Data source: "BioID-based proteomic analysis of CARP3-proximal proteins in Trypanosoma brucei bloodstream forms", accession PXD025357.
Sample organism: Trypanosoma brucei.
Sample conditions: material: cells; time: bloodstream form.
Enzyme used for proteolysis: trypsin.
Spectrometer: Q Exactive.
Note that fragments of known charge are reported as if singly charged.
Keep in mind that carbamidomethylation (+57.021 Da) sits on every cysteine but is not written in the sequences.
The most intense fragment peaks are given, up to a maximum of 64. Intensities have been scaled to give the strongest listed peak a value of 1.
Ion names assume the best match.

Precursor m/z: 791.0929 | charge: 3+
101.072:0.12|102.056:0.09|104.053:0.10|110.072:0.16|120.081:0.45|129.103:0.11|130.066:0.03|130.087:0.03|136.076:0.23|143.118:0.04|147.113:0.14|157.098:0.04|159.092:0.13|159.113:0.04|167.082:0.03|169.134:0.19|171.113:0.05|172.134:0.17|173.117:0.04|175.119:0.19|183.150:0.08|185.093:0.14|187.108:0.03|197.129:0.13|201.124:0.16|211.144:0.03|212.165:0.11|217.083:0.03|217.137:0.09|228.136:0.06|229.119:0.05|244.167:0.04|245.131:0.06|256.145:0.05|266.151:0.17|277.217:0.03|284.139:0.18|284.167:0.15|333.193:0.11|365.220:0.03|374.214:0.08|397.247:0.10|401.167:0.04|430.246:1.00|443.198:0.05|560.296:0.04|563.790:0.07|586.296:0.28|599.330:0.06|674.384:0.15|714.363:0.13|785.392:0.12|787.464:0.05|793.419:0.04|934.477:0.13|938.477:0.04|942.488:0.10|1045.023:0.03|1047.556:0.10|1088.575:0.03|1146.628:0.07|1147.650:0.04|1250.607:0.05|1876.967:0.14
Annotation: y1 = 147.113, y2 = 333.193, y3 = 430.246, y8 = 934.477, y9 = 1047.556, y10 = 1146.628, y16++ = 938.477, b2 = 197.129, y1-H2O = 129.103, y1-NH3 = 130.087, b3-H2O = 266.151, b4-H2O = 365.220, a2 = 169.134, internal GI-CO = 143.118, internal PS-CO = 157.098, internal SV-CO = 159.113, internal PS-H2O = 167.082, internal GI = 171.113, internal PS = 185.093, internal SV = 187.108, internal IM-CO = 217.137, internal QV = 228.136, internal IM = 245.131, internal PW-CO = 256.145, internal PW = 284.139, internal PSVL = 397.247, imm. Q = 101.072, imm. M = 104.053, imm. H = 110.072, imm. F = 120.081, imm. Y = 136.076, imm. W = 159.092
Leading candidate: VPSVLYGIMHQVIGSNFVPWK
Conf.: 90%
Modified residues: none
Formula: C113H171N27O27S
Protein: Uncharacterized protein (Tb09.160.4760, Q38ES9)
Taxon: Trypanosoma brucei
Neutral mass: 2370.257 Da